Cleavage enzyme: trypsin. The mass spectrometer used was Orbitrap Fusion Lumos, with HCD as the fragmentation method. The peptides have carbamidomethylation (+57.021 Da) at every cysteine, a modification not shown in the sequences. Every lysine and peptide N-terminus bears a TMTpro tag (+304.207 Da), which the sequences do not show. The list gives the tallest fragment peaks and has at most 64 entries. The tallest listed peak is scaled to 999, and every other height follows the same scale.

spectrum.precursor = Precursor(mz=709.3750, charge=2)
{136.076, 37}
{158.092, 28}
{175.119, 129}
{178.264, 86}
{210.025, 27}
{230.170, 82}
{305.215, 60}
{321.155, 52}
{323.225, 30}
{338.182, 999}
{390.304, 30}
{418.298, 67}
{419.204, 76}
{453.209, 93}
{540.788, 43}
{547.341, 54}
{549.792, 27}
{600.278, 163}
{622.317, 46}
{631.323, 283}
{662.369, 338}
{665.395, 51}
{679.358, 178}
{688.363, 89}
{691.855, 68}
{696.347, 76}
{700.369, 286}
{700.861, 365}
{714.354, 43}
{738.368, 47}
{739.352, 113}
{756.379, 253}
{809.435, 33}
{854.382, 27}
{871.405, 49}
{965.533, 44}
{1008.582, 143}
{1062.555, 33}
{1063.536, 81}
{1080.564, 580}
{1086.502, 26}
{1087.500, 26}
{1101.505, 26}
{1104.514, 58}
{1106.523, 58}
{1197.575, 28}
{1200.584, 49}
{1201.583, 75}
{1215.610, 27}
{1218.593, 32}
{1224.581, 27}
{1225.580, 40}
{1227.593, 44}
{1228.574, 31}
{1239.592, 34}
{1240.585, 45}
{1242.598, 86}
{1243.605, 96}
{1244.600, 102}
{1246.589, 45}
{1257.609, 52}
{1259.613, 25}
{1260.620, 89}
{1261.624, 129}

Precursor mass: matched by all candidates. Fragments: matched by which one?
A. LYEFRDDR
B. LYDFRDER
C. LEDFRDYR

C
b and y ions with a match: 5 for A, 5 for B and 13 for C.

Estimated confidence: 99%
Annotation:
- 136.076: Imm-Y
- 158.092: y1-NH3
- 175.119: y1
- 305.215: intact tag
- 321.155: y2-NH3
- 338.182: y2
- 390.304: a1
- 418.298: b1
- 419.204: internal DFR
- 453.209: y3
- 540.788: b6^2
- 547.341: b2
- 622.317: b7^2
- 662.369: b3
- 700.369: parent-H2O^2
- 700.861: parent-NH3^2
- 738.368: y5-H2O
- 739.352: y5-NH3
- 756.379: y5
- 809.435: b4
- 854.382: y6-NH3
- 871.405: y6
- 965.533: b5
- 1062.555: b6-H2O
- 1063.536: b6-NH3
- 1080.564: b6